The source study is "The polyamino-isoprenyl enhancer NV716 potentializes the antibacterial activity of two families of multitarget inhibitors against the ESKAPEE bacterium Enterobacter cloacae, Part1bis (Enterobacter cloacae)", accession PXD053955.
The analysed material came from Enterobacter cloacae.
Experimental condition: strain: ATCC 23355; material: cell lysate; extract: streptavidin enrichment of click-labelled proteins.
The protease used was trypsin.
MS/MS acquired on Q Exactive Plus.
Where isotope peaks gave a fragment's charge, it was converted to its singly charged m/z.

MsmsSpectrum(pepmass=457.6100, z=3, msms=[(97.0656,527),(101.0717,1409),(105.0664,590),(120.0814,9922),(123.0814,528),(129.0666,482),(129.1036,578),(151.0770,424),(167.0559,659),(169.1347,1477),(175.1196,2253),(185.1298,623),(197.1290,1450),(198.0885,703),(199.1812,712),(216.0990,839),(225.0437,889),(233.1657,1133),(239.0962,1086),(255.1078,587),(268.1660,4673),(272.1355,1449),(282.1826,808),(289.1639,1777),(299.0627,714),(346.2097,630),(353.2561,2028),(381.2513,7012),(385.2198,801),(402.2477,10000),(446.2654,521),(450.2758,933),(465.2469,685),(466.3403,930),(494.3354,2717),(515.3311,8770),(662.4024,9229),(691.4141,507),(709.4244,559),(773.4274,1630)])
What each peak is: {"101.0717": "Q immonium", "120.0814": "F immonium", "169.1347": "a2", "175.1196": "y1", "185.1298": "int AL", "197.1290": "b2", "198.0885": "int SQ-H2O", "216.0990": "int SQ", "268.1660": "b3", "272.1355": "y2-NH3", "289.1639": "y2", "353.2561": "a4", "381.2513": "b4", "385.2198": "y3-NH3", "402.2477": "y3", "466.3403": "a5", "494.3354": "b5", "515.3311": "y4", "662.4024": "y5", "691.4141": "b7-H2O", "709.4244": "b7", "773.4274": "y6-NH3"}
Hits:
1. PVALLSQFLLNR	0.99
Monoisotopic mass: 1369.8082 Da
Intensity explained: 85%
Bonds covered: 9 of 11
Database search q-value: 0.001
Precursor neutral mass: 1369.808 Da
Order not shown by the fragments: P1-V2, S6-Q7